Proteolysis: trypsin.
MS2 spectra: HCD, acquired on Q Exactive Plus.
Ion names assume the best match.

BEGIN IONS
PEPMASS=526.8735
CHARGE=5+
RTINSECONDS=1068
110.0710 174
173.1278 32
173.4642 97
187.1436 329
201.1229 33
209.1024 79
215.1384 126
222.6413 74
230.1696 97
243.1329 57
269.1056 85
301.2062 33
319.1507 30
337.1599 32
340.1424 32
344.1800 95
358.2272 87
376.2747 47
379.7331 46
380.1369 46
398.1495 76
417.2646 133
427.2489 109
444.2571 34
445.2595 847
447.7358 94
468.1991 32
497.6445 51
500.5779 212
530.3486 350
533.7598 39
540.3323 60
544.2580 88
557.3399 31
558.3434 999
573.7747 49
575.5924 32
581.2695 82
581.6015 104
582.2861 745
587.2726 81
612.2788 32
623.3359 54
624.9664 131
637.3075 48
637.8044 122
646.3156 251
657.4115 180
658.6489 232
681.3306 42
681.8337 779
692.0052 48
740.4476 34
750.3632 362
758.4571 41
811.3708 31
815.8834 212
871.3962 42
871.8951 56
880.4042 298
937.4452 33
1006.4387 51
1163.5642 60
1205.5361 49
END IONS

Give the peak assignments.
y1 at 376.2747, y3 at 623.3359, y5^2 at 447.7358, y7^2 at 533.7598, y8 at 1163.5642, y8^2 at 582.2861, y9^2 at 646.3156, y10^2 at 681.8337, y11^2 at 750.3632, y11^3 at 500.5779, y12^2 at 815.8834, y12^3 at 544.2580, y13^2 at 880.4042, y13^3 at 587.2726, y14^3 at 624.9664, y15^3 at 658.6489, b1 at 301.2062, b2 at 358.2272, b3 at 445.2595, b4 at 558.3434, b5 at 657.4115, b6 at 758.4571, y8-NH3^2 at 573.7747, y9-H2O^2 at 637.3075, y9-NH3^2 at 637.8044, y13-H2O^2 at 871.3962, y13-NH3^2 at 871.8951, b3-H2O at 427.2489, b4-H2O at 540.3323, b6-H2O at 740.4476, a3 at 417.2646, a4 at 530.3486, internal SI-CO at 173.1278, internal TI-CO at 187.1436, internal SI at 201.1229, internal HA at 209.1024, internal TI at 215.1384, internal IE at 243.1329, internal MH at 269.1056, internal HAQ at 337.1599, internal MHA at 340.1424, internal TIE at 344.1800, internal EMH-H2O at 380.1369, internal EMH at 398.1495, internal MHAQ at 468.1991, imm H at 110.0710, tag ion at 230.1696

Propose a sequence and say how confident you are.
[+229.1629]-AGSIVTIEMHAQPGDRDC[+57.0215]SK[+229.1629]
Confidence in the match: very high

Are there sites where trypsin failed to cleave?
Total missed: 1 (after R16).

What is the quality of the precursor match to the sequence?
Theoretical m/z = 526.8744, thus error = -1.8 ppm.

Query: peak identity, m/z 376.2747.
The signal at m/z 376.2747 is annotated y1: the last residue (K), charge 1+.

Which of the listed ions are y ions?
y1, y3, y5, y7, y8, y9, y10, y11, y12, y13, y14 and y15.